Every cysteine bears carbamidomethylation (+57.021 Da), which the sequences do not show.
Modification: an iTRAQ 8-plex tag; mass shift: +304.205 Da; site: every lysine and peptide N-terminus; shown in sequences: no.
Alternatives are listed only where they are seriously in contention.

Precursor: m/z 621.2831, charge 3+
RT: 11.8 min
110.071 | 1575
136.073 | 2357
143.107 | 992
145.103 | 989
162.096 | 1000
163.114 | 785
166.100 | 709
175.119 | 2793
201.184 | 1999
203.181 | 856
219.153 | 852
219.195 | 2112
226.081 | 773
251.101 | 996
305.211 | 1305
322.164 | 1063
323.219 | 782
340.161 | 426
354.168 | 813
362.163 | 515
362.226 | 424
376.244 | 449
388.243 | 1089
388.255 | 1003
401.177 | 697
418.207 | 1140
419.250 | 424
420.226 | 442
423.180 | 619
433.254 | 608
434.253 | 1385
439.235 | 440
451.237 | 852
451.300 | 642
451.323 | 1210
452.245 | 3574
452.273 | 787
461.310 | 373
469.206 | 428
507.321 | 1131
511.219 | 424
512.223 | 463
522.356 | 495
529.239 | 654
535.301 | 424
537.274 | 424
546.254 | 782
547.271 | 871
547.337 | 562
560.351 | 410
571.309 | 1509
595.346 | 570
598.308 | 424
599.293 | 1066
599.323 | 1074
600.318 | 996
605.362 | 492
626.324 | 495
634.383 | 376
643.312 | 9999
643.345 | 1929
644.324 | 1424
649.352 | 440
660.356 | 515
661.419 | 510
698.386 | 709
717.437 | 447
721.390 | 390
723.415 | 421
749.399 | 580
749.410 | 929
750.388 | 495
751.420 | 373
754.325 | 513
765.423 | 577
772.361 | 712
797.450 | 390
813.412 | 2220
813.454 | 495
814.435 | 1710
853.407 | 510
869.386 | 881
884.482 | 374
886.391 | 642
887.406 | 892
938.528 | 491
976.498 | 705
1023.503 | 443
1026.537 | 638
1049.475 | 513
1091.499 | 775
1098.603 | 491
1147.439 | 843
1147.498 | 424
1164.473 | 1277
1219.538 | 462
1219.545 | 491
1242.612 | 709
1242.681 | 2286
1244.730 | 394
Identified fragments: 136.073 [immonium Y], 175.119 [y1], 305.211 [intact tag], 322.164 [y5++], 401.177 [y3-NH3], 418.207 [y3], 452.245 [b1], 469.206 [int(NEPQ)], 529.239 [y4-NH3], 546.254 [y4], 599.323 [b2], 634.383 [b3-CH4SO], 643.312 [y5], 698.386 [b3], 749.410 [b4-CH4SO], 772.361 [y6], 813.412 [b4], 869.386 [y7-NH3], 886.391 [y7], 1049.475 [y8], 1164.473 [y9], 1219.545 [b7]
Best match: M[Oxidation]FVDYNEPQQDR (prob. 99%)
Modified residues: oxidation on M1 | Formula: C73[13C]7H120N21[15N]O27S | Monoisotopic mass: 1860.8619 Da | Precursor error: -18.5 ppm | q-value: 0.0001 | Observed mass: 1860.827 Da | Order not fixed by the main ion series: Q10-D11

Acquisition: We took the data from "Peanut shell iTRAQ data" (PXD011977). Material from Arachis hypogaea was analysed. Sample conditions: run type: fraction series; material: shell; extract: high-pH reversed-phase peptide fraction; itraq channels: mixed treatment conditions. Proteolytic enzyme: trypsin. The measurements were made on TripleTOF 5600.